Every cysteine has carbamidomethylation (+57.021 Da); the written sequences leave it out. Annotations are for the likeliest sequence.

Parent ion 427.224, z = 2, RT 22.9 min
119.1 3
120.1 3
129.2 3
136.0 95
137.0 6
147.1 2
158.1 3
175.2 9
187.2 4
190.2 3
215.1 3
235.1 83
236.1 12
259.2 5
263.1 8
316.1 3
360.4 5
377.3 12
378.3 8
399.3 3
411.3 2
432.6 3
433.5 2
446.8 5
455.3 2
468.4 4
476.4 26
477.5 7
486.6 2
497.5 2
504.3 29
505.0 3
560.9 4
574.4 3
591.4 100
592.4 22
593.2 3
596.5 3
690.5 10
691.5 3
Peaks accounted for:
| m/z | ion |
|---|---|
| 591.4 | y(5)+ |
| 235.1 | a(2)+ |
| 476.4 | y(4)+ |
| 592.4 | y(5)+ M+1 |
| 377.3 | y(3)+ |
| 690.5 | y(6)+ |
| 175.2 | y(1)+ |
| 378.3 | b(3)+ |
| 259.2 | y(2)-NH3+ |
| 691.5 | y(6)+ M+1 |
| 158.1 | y(1)-NH3+ |
| 574.4 | y(5)-NH3+ |
Proposed sequence: YVDVTTR - 0.99
Modified residues: none
Molecular formula: C37H60N10O13
Theoretical neutral mass: 852.4341 Da
Share of listed intensity explained: 56%
Cleavages seen: 5 of 6
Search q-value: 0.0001
Species: Methylorubrum extorquens
Stretches of unproven order: none

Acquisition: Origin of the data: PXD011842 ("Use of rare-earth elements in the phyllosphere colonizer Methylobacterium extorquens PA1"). Sampled organism(s): Methylorubrum extorquens PA1. The sample: strain: PA1; material: bacterial cells. The peptides come from proteins digested with trypsin. Instrument: Orbitrap Fusion; fragmentation: HCD. Fragment m/z values are accurate only to about 0.5.